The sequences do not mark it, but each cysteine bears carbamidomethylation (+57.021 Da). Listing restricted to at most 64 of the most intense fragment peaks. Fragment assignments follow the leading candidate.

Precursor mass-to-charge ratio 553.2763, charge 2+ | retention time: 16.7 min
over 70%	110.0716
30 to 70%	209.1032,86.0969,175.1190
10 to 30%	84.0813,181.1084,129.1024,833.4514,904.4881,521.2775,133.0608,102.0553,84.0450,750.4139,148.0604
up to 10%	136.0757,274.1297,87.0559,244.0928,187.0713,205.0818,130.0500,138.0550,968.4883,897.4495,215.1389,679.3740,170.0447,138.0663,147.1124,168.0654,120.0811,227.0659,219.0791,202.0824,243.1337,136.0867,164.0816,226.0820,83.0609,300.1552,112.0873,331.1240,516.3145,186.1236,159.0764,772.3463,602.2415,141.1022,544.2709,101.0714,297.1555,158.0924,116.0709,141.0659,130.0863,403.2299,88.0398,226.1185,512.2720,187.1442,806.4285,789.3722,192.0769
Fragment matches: 175.1190 y1 +R, 403.2299 y3 +LD, 516.3145 y4 +L, 679.3740 y5 +Y, 750.4139 y6 +A, 897.4495 y7 +M(+15.99), 968.4883 y8 +A, 209.1032 b2 +HA, 158.0924 y1-NH3, 833.4514 y7-CH4SO, 904.4881 y8-CH4SO, 181.1084 a2, 521.2775 parent-CH4SO++, 544.2709 parent-H2O++, 219.0791 AM(+15.99) internal, 86.0969 Imm-L/I, 88.0398 Imm-D, 110.0716 Imm-H, 112.0873 Imm-R-NH3, 136.0757 Imm-Y
Match: HAM(+15.99)AYLLDR - 99%
Modified residues: oxidation on M3; Elemental formula: C48H76N14O14S; Calculated mass: 1104.5386 Da; Error: -0.5 ppm; Protein match: ABC transporter, substrate-binding protein, family 5 (RIL182_03276, C7G7D7); Position in protein: 381-389

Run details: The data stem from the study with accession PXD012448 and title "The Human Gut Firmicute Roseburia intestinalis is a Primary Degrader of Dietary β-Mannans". In terms of species, the sample is from Roseburia intestinalis L1-82. Experimental condition: strain: L1-82; genome: PRJNA30005; medium: YCFA with 0.5% acetylated galactoglucomannan; time: mid-exponential phase. Protein cleavage by trypsin. Instrument: Q Exactive (fragmentation by HCD).